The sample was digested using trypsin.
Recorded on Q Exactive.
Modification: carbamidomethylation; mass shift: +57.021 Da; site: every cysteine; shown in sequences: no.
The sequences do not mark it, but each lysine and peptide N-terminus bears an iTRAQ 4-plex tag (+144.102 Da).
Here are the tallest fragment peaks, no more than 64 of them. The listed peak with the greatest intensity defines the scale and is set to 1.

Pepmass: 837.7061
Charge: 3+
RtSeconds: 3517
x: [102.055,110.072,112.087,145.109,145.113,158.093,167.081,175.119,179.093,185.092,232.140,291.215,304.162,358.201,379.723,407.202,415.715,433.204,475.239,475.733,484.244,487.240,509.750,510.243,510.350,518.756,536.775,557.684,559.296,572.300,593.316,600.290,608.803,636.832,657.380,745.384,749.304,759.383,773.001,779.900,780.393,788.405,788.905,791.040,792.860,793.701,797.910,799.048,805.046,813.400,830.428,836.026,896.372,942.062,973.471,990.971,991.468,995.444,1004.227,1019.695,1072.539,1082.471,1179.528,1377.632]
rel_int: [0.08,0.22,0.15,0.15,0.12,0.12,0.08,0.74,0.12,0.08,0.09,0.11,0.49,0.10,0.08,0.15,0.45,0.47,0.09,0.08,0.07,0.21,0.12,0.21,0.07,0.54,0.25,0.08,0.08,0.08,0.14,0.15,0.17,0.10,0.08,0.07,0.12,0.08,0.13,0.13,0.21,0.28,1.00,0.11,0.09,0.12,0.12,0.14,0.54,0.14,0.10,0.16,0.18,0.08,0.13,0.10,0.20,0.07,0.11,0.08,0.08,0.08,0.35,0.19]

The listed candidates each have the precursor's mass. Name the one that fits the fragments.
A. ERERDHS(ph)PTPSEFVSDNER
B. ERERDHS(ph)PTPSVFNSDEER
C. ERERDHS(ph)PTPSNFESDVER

Which one? B, ERERDHS(ph)PTPSVFNSDEER.

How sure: confident
Fragment annotation: 175.119 [y(1)] | 805.046 [precursor-H3PO4+++] | 518.756 [b(7)-H3PO4++] | 304.162 [y(2)] | 433.204 [y(3)] | 415.715 [b(5)++] | 1179.528 [y(10)] | 110.072 [immonium H] | 991.468 [b(16)-H3PO4++ M+1] | 1377.632 [y(12)] | 896.372 [y(7)] | 145.109 [intact tag] | 112.087 [immonium R-NH3] | 407.202 [b(5)-NH3++] | 813.400 [b(5)-NH3] | 158.093 [y(1)-NH3] | 749.304 [y(6)] | 990.971 [b(16)-H3PO4++] | 830.428 [b(5)] | 358.201 [b(4)++] | 475.239 [b(6)-H2O++] | 185.092 [int PS] | 1082.471 [y(9)] | 559.296 [b(3)] | 102.055 [immonium E] | 759.383 [b(12)-H3PO4++] | 475.733 [b(6)-NH3++] | 167.081 [int PS-H2O] | 995.444 [y(8)] | 484.244 [b(6)++]